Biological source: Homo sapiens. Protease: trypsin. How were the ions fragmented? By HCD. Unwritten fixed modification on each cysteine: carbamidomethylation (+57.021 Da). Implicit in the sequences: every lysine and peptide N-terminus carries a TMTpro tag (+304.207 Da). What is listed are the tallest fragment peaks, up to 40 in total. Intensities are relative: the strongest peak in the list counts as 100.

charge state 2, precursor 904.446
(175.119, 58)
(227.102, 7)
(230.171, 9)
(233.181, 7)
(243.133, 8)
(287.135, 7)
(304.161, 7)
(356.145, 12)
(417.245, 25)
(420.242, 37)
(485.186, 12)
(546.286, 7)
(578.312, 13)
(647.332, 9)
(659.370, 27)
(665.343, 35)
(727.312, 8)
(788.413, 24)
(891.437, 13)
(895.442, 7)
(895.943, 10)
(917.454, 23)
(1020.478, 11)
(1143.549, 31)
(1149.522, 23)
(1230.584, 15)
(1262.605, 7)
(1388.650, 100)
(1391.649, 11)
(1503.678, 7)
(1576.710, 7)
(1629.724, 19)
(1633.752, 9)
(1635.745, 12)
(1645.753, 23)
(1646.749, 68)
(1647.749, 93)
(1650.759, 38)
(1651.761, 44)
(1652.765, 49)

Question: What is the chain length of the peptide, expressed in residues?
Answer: 13 amino acid residues.

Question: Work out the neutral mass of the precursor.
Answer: Applying (m/z − 1.00728) × 2 yields 1806.877 Da.

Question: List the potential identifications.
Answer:
1. DGTSPEEEIEIER (prob. 99%)

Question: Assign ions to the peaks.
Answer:
- 175.119: y1
- 227.102: PE internal
- 243.133: EI internal
- 287.135: y2-NH3
- 304.161: y2
- 356.145: PEE internal
- 417.245: y3
- 420.242: b1
- 485.186: PEEE internal
- 546.286: y4
- 578.312: b3
- 647.332: b4-H2O
- 659.370: y5
- 665.343: b4
- 727.312: PEEEIE internal
- 788.413: y6
- 891.437: b6
- 895.442: p-H2O(2+)
- 895.943: p-H2O(2+) iso1
- 917.454: y7
- 1020.478: b7
- 1143.549: y9
- 1149.522: b8
- 1230.584: y10
- 1262.605: b9
- 1388.650: y12
- 1391.649: b10